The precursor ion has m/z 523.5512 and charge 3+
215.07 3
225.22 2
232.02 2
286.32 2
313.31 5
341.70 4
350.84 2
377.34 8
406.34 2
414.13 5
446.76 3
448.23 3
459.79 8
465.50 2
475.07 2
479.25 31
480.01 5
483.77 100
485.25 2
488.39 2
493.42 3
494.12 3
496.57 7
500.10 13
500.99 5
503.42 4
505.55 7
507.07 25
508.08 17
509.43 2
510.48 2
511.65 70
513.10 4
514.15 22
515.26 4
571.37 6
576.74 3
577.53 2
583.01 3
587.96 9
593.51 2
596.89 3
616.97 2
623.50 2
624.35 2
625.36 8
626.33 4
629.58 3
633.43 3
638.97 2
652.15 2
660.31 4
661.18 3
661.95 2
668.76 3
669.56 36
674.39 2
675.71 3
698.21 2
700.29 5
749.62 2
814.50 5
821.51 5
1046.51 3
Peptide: AC(cam)YKC(cam)GEEGHMAR
ID confidence: very high
Alternatives: -
Mods: carbamidomethylation on C2 and carbamidomethylation on C5; Precursor error: -0.8 ppm; Share of listed intensity explained: 20%; Bond coverage: 6 of 12; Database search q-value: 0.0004; Protein match: Cold shock protein-1 (P0582D05.112, A0A0P0XBD5); Taxon: Oryza sativa
Fragment ions: 232.02: b2, 500.10: b8²⁺ or y12³⁺, 514.15: y4, 515.26: y4 13C, 571.37: y5, 587.96: y10²⁺ or b10-H2O²⁺, 596.89: b10²⁺, 669.56: y11²⁺, 700.29: y6, 1046.51: y9

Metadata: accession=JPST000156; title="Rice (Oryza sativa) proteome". The sample originates from Oryza sativa. The sample: material: undifferentiated cultured cells; extract: tryptic digest. Peptides were produced with trypsin as the protease. Data acquired on LTQ Orbitrap. Fragment m/z values are accurate only to about 0.5.